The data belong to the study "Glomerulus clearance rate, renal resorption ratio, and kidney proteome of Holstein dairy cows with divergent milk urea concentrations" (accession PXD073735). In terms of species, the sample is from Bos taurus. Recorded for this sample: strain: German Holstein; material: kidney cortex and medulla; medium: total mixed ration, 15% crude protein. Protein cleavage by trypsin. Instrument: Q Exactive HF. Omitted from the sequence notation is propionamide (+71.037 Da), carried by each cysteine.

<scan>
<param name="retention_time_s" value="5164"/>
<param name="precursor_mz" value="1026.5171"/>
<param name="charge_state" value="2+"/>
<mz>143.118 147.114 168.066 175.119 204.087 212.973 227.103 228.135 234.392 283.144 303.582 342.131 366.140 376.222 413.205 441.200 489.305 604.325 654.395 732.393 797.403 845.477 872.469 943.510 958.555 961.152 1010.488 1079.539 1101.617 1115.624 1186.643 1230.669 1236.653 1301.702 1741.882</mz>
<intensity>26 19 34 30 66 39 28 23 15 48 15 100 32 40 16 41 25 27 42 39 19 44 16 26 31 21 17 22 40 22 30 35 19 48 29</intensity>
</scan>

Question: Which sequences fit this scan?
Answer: FYPEDVAEE[Methyl]LIQDITQK
Confidence in the match: very likely

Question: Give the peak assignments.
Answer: {"y1": 147.114, "y3": 376.222, "y4": 489.305, "y5": 604.325, "y6": 732.393, "y7": 845.477, "y8": 958.555, "y9": 1101.617, "y10": 1230.669, "y11": 1301.702, "y15": 1741.882, "a2": 283.144, "PED internal": 342.131, "PEDV internal": 441.200}

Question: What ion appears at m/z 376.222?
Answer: The peak at m/z 376.222 is assigned to y3, which represents the last 3 residues (TQK), charge 1+.

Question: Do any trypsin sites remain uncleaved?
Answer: Zero missed sites.

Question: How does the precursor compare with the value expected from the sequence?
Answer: Theoretical m/z = 1026.5122, thus error = +4.7 ppm.